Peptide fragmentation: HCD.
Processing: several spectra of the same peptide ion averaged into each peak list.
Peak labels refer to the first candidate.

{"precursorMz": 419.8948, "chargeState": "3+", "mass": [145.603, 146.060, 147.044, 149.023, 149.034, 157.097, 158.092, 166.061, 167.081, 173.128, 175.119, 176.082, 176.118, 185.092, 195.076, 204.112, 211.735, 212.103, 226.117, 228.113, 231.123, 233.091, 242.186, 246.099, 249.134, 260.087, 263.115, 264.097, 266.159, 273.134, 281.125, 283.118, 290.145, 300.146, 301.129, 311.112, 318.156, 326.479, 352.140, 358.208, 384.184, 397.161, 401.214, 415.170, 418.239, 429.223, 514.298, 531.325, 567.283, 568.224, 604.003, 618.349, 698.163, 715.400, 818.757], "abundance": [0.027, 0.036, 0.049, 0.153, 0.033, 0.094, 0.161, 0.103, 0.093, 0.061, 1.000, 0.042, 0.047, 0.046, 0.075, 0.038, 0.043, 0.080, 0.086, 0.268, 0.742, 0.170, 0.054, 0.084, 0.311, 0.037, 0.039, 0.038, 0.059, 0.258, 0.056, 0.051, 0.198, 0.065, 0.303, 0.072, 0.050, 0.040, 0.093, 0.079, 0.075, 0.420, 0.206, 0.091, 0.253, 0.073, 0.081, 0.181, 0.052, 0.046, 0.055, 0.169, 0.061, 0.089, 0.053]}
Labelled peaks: 175.119 -> y1+, 249.134 -> b2-NH3+, 418.239 -> y3+, 290.145 -> y2+, 531.325 -> y4+, 618.349 -> y5+, 158.092 -> y1-NH3+, 415.170 -> int HYN, 715.400 -> y6+, 514.298 -> y4-NH3+, 358.208 -> y6++, 429.223 -> b3+, 266.159 -> b2+, 176.118 -> y1+ isotope
Top candidate: KHYNPSLKDR (very high)
Order not fixed by the main ion series: K1-H2